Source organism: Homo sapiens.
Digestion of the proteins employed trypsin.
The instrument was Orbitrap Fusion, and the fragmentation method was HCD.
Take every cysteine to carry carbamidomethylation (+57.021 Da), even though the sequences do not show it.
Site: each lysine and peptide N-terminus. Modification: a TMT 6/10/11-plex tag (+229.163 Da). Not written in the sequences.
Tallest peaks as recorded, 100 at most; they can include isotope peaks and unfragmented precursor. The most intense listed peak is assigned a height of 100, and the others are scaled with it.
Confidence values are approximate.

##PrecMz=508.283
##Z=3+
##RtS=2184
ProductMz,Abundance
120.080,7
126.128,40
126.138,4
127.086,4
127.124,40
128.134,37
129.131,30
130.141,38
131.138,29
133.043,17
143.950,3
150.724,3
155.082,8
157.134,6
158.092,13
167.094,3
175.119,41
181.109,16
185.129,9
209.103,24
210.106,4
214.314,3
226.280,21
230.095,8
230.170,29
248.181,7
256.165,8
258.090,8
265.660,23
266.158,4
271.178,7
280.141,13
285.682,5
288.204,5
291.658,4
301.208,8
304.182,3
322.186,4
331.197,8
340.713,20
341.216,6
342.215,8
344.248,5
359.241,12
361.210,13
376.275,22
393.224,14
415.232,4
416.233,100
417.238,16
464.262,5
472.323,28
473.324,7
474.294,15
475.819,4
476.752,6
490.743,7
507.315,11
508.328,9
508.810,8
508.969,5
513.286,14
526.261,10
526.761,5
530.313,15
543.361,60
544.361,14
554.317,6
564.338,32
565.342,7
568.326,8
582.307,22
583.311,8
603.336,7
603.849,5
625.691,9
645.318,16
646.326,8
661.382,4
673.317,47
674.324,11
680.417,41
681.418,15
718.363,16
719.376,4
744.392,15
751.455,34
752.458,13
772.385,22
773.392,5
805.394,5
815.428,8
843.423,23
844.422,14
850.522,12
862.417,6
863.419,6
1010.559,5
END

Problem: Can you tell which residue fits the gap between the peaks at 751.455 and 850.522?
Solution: With a residue mass of 99.068, valine (V) matches the gap of 99.067.

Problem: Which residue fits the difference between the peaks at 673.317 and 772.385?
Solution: They sit 99.068 apart, and that matches valine (V) (residue mass 99.068).

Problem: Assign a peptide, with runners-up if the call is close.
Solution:
#1 ADPCVAHALALR	99%

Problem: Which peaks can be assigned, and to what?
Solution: 416.233: b2 | 543.361: y5 | 673.317: b4 | 680.417: y6 | 175.119: y1 | 126.128: tag reporter | 127.124: tag reporter | 130.141: tag reporter | 128.134: tag reporter | 751.455: y7 | 129.131: tag reporter | 131.138: tag reporter | 230.170: tag ion | 472.323: y4 | 209.103: int AH | 843.423: b6 | 772.385: b5 | 340.713: y6(2+) | 133.043: C(cam) immonium | 645.318: a4 | 417.238: b2 iso1 | 181.109: int AH-28 | 681.418: y6 iso1 | 744.392: a5 | 544.361: y5 iso1 | 844.422: b6 iso1 | 513.286: b3 | 393.224: int AHAL | 752.458: y7 iso1 | 158.092: y1-17 | 280.141: int AHA | 850.522: y8 | 359.241: y3 | 674.324: b4 iso1 | 526.261: b8(2+) | 185.129: int AL | 815.428: a6 | 342.215: y3-17 | 256.165: int ALA | 258.090: int PC | 301.208: b1 | 230.095: int PC-28 | 646.326: a4 iso1 | 473.324: y4 iso1 | 271.178: y2-17 | 490.743: b7(2+) | 157.134: int AL-28 | 341.216: y6(2+) iso1 | 288.204: y2 | 773.392: b5 iso1 | 1010.559: y9 | 526.761: b8(2+) iso1 | 210.106: int AH iso1 | 322.186: int HAL

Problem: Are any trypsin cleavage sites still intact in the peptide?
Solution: Missed sites: 0.

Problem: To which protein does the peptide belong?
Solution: Leukocyte receptor cluster member 8 (LENG8, Q96PV6), residues 692 to 703.

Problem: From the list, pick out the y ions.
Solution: y1, y2, y3, y4, y5, y6, y7, y8 and y9.

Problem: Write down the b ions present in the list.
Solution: b1, b2, b3, b4, b5, b6, b7 and b8.